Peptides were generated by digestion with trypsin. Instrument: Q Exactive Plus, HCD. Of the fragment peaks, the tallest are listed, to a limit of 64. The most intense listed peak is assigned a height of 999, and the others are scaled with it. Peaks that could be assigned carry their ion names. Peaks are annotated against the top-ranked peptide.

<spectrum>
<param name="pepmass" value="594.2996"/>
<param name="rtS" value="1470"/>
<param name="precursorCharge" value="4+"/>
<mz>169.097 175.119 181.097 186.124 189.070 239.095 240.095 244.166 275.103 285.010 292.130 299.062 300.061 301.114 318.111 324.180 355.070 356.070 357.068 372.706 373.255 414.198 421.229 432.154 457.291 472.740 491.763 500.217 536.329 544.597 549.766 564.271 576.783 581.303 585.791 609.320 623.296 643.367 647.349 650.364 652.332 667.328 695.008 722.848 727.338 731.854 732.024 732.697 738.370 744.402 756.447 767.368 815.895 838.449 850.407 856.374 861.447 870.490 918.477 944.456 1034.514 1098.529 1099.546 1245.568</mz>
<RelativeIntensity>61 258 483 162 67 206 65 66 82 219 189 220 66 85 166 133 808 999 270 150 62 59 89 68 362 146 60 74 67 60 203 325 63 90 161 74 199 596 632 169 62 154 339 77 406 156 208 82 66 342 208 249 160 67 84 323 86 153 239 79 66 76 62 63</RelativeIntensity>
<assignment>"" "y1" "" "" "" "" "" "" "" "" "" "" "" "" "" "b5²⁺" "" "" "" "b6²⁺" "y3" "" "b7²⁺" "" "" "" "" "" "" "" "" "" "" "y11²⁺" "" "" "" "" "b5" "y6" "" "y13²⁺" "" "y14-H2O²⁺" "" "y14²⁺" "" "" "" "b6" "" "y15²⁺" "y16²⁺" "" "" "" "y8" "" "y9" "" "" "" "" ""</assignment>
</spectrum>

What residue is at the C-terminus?
R = arginine.

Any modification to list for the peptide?
No, none to report.

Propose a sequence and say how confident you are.
LVRYDPPAEGDKDGPNGGYVVR (confidence 99%)
Apparently also in the isolation window: MGENLWGRPK (2+, m/z 594.30): b2 189.07, y2 244.17, b3 318.11, b4 432.15, y4 457.29, y5 643.37, y6 756.45, y7 870.49